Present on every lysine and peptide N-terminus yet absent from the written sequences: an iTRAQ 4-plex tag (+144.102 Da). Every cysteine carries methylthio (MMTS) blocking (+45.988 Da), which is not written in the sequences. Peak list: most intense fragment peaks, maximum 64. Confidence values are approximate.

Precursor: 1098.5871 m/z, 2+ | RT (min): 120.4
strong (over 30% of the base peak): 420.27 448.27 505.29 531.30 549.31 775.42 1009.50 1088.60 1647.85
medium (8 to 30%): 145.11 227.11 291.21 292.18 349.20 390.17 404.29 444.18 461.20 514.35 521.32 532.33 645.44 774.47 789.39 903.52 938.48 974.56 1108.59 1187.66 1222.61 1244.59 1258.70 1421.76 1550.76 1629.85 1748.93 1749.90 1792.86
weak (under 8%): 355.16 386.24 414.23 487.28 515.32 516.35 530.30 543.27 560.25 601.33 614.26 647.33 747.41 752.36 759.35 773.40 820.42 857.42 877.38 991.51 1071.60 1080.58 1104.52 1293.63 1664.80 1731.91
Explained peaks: [(145.11, "tag ion"), (291.21, "y1"), (292.18, "b1"), (349.20, "b2"), (404.29, "y2"), (420.27, "a3"), (448.27, "b3"), (514.35, "y3-18"), (515.32, "y3-17"), (531.30, "b4-18"), (549.31, "b4"), (645.44, "y4"), (747.41, "a6"), (774.47, "y5"), (775.42, "b6"), (903.52, "y6"), (938.48, "b7"), (974.56, "y7"), (991.51, "b8-18"), (1009.50, "b8"), (1080.58, "a9"), (1088.60, "y8"), (1108.59, "b9"), (1187.66, "y9"), (1222.61, "b10"), (1258.70, "y10"), (1293.63, "b11"), (1421.76, "y11"), (1629.85, "y13-18"), (1647.85, "y13"), (1664.80, "b14"), (1731.91, "y14-17"), (1748.93, "y14"), (1792.86, "b15")]
Match: FGVTPEYAVNAEELQIK (0.99)
Modified residues: only the fixed ones
Formula: C95[13C]6H158N22[15N]2O30
Theoretical neutral mass: 2195.1718 Da
Precursor error: -5.5 ppm
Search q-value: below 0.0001
Residues the ladder does not order: P5-E6

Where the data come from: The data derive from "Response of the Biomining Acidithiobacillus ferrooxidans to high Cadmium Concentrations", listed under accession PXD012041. Source species: Acidithiobacillus ferrooxidans ATCC 53993. The sample: strain: ATCC 53993; material: cells; itraq mix: control (114), adapted to 100 mM CdSO4 (115), 60 min shock in 75 mM CdSO4 (116). Cleavage enzyme: trypsin. Instrument of acquisition: TripleTOF 5600.